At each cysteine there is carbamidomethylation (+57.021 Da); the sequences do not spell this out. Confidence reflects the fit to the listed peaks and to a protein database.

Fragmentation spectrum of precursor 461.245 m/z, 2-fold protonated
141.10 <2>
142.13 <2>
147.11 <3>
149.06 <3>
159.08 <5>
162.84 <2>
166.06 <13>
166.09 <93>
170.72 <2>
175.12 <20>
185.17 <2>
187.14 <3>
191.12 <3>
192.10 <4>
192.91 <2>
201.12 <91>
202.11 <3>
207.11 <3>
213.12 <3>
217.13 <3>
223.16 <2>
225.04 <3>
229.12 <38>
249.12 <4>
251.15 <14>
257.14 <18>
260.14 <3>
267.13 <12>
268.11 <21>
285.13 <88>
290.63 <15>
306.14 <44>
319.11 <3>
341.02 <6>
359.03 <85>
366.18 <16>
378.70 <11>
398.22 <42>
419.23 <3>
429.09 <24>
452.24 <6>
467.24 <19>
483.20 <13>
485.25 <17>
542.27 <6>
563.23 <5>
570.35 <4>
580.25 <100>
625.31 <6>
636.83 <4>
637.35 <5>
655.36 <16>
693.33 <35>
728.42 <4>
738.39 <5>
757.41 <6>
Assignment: FHLSIGTF (confidence 99%)
Modified residues: none
Chemical formula: C45H64N10O11
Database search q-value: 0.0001
Fragment assignments:
mz,ion
166.09,y1
285.13,b2
306.14,y3-H2O
398.22,b3
467.24,b4-H2O
257.14,a2
485.25,b4
655.36,b6
267.13,y2
378.70,b7²⁺
452.24,prec-H2O²⁺
738.39,b7-H2O
637.35,y6
249.12,y2-H2O
419.23,y4-H2O

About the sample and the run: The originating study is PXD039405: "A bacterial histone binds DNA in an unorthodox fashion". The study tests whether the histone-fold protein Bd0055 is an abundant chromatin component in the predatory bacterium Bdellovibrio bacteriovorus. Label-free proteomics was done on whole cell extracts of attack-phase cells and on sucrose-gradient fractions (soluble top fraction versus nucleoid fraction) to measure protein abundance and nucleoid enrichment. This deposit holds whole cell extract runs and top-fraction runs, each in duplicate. Recorded for this sample: organism: Bdellovibrio bacteriovorus; material: cells; extract: whole cell extract; method: Q Exactive, HCD, 120 min gradient. The protease used was trypsin. The fragments were produced by HCD.